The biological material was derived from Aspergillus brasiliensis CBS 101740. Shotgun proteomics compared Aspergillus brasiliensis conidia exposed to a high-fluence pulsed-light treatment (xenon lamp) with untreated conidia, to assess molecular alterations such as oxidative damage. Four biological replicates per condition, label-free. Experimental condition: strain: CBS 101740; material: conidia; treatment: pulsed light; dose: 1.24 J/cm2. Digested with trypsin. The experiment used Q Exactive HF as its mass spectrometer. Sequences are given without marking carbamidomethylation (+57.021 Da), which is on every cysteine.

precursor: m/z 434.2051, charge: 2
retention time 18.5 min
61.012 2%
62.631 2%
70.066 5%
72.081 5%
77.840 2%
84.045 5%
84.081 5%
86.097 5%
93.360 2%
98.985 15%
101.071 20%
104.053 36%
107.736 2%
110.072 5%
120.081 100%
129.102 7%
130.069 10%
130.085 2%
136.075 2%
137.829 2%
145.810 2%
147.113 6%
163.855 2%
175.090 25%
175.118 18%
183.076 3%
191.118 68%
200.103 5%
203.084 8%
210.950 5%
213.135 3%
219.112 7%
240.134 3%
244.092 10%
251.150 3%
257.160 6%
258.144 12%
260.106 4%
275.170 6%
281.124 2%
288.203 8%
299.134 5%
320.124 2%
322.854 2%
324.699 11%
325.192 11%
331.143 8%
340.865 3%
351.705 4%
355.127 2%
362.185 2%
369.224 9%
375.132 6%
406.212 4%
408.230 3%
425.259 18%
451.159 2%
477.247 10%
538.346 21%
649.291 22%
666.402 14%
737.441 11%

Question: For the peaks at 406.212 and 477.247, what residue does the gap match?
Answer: For a gap of 71.035, the match is alanine (A), with residue mass 71.037.

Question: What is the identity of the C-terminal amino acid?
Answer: K, lysine.

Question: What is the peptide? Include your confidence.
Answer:
- AFGDAMQK - 0.98

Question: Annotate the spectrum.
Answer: 120.081 = imm F | 191.118 = a2 | 104.053 = imm M | 649.291 = y6 | 101.071 = imm Q | 258.144 = y2-NH3 | 477.247 = y4 | 244.092 = int(GDA) | 129.102 = y1-H2O | 219.112 = b2 | 257.160 = y2-H2O | 275.170 = y2 | 147.113 = y1 | 375.132 = int(GDAM) | 84.045 = imm Q-NH3 | 84.081 = imm K-NH3 | 406.212 = y3 | 260.106 = int(MQ) | 320.124 = int(FGD) | 130.085 = y1-NH3
Likely also present: MAQLHLR, 2+, precursor 434.74. Ions: 175.118 = y1 | 203.084 = b2 | 288.203 = y2 | 331.143 = b3 | 425.259 = y3 | 538.346 = y4 | 666.402 = y5 | 737.441 = y6